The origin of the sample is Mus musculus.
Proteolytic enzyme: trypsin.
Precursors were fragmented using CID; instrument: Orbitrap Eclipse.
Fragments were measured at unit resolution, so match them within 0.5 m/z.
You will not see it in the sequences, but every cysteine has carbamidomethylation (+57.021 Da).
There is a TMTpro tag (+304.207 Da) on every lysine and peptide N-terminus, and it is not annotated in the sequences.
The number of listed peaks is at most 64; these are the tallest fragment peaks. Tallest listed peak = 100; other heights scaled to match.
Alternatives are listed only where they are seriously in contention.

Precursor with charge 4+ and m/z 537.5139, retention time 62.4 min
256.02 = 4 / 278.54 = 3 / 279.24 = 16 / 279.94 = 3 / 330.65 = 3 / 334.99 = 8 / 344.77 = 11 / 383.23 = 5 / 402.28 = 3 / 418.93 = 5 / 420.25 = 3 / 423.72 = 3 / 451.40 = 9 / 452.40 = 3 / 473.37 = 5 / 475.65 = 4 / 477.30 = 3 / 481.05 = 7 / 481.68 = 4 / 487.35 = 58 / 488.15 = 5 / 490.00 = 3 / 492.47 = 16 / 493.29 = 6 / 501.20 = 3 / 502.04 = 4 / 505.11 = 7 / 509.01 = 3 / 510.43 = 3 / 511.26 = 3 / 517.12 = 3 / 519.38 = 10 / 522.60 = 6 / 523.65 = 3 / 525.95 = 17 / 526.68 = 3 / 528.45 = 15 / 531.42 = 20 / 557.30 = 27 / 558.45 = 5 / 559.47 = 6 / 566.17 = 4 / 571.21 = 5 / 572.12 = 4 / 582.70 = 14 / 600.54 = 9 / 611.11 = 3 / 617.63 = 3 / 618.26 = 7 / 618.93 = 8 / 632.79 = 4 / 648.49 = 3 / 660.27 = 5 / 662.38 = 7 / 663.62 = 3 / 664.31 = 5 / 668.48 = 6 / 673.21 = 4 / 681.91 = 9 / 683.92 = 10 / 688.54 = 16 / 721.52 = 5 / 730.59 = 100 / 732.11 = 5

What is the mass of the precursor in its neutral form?
Using (m/z − 1.00728) × 4, the mass is 2146.026 Da.

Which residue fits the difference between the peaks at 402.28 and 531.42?
The gap equals 129.14 and corresponds to glutamate (E), which has a residue mass of 129.04.

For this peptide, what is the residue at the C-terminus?
R, arginine.

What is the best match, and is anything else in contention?
S(+27.99)HMPYTDAMIHEVQR
Reliability: 90%
Also possible: -

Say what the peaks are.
[(279.24, "b2 2+"), (344.77, "b3 2+"), (402.28, "y3"), (420.25, "b1"), (487.35, "y12 3+"), (492.47, "y8 2+"), (531.42, "y4"), (557.30, "b2"), (558.45, "b2 iso1"), (582.70, "b7 2+ or b12 3+"), (600.54, "y10 2+"), (668.48, "y5"), (681.91, "y11 2+"), (683.92, "b9 2+"), (688.54, "b3"), (730.59, "y12 2+")]

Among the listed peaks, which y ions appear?
y3, y4, y5, y8, y10, y11 and y12.

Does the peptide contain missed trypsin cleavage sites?
Missed sites: 0.

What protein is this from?
Cytochrome P450 2C50 (Cyp2c50, Q91X77), residues 343 to 357 (not unique: other genes encoding it, 1).